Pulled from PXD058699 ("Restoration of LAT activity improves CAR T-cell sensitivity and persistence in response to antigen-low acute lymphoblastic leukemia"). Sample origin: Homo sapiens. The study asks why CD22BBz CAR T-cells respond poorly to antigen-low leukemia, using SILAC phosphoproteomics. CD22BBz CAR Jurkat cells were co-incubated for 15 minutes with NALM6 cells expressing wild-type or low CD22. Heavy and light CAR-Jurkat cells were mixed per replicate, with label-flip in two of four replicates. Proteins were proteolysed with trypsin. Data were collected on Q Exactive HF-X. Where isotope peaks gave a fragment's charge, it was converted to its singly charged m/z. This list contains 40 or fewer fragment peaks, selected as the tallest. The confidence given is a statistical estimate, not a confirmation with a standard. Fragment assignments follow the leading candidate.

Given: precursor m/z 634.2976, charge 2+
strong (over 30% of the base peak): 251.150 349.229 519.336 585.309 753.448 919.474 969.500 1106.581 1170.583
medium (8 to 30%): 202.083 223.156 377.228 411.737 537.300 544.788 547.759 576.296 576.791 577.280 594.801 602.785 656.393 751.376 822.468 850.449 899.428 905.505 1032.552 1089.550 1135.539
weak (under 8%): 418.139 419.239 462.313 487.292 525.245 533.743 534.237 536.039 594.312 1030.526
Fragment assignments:
y_7: 751.376
y_8: 850.449
b_2: 251.150
y_9-H3PO4: 919.474
y_10-H3PO4: 1032.552
b_4-H3PO4: 419.239
a_2: 223.156
prec-H3PO4 2+: 585.309
Best match: HLS[Phospho]VSSQNPGR[Label:13C(6)] (prob. 90%)
Modified residues: phosphorylation on S3 and a heavy SILAC label on R11 | Species: Homo sapiens | Precursor neutral mass: 1266.581 Da